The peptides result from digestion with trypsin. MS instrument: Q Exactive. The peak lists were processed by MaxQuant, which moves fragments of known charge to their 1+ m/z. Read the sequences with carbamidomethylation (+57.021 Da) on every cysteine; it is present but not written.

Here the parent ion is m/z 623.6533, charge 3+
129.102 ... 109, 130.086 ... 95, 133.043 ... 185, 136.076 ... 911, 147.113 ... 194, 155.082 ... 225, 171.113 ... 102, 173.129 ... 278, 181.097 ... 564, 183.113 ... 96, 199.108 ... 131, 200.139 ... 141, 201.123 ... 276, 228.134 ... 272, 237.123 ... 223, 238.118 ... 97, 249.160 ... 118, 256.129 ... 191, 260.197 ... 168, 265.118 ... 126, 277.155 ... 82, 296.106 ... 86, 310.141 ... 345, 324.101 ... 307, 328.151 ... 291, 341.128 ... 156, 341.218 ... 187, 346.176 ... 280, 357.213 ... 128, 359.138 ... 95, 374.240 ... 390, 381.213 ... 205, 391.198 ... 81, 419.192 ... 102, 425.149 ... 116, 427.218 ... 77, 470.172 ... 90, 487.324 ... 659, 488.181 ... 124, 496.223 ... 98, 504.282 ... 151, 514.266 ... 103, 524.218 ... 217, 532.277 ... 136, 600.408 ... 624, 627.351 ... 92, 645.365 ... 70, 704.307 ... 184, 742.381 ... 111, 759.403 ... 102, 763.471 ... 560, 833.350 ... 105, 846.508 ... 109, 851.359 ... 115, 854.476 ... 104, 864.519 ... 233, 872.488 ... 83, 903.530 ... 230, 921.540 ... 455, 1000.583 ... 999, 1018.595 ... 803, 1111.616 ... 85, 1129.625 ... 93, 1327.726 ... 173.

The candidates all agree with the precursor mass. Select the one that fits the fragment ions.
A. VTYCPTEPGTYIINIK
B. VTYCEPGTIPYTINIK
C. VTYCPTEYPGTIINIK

VTYCPTEPGTYIINIK, listed as A. In terms of matched b and y ions, the counts are 12 for A, 6 for B and 9 for C.

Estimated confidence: confident
Assigned peaks:
129.102,y1-18
130.086,y1-17
133.043,C(cam) immonium
136.076,Y immonium
147.113,y1
155.082,PG internal
171.113,PT-28 internal
173.129,a2
181.097,PT-18 internal
183.113,b2-18
199.108,PT internal
200.139,IN-28 internal
201.123,b2
228.134,IN internal
237.123,TY-28 internal
238.118,PGT-18 internal
249.160,YI-28 internal
256.129,PGT internal
260.197,y2
265.118,TY internal
277.155,YI internal
296.106,YC-28 internal
310.141,PTE-18 internal
324.101,YC internal
328.151,PTE internal
341.128,CPT-18 internal
341.218,IIN internal
346.176,b3-18
357.213,y3-17
359.138,CPT internal
374.240,y3
419.192,PGTY internal
425.149,TYC internal
487.324,y4
488.181,CPTE internal
496.223,a4
504.282,YIIN internal
524.218,b4
532.277,PGTYI internal
600.408,y5
645.365,PGTYII internal
704.307,b6-18
763.471,y6
833.350,b7-18
846.508,y7-18
851.359,b7
864.519,y7
903.530,y8-18
921.540,y8
1000.583,y9-18
1018.595,y9
1129.625,y10-18
1327.726,y12-18